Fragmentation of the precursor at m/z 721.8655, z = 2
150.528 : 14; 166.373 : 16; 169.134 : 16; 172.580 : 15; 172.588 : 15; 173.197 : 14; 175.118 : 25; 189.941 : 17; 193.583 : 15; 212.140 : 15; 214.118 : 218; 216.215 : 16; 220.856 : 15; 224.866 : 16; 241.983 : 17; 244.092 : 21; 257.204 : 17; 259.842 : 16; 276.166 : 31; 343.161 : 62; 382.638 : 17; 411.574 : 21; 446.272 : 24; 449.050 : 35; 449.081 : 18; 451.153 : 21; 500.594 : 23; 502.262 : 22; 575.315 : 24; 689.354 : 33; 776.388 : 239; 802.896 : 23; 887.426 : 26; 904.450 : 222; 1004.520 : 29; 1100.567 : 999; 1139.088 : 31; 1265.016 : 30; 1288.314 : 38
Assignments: 175.12 y1; 214.12 b2; 244.09 int(NE); 276.17 y2; 343.16 b3; 446.27 y4; 502.26 y9^2+; 575.32 y5; 689.35 y6; 776.39 y7; 887.43 y8-NH3; 904.45 y8; 1100.57 y10
Rank 1: VNEPVQSNEGLTR
Probability correct: 99%
Alternatives: nothing close
Mass error: +0.2 ppm | Matched intensity: 79% | Cleavages seen: 10 of 12 | Residues the ladder does not order: V1-N2, G10-L11

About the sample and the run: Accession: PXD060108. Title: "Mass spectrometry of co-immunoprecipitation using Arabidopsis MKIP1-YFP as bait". The sample derives from Arabidopsis thaliana. Recorded for this sample: strain: Col-0; extract: anti-YFP co-immunoprecipitate. Protease for the digest: trypsin. Data acquired on Q Exactive. The software merged each recognised isotope cluster into one peak at charge 1.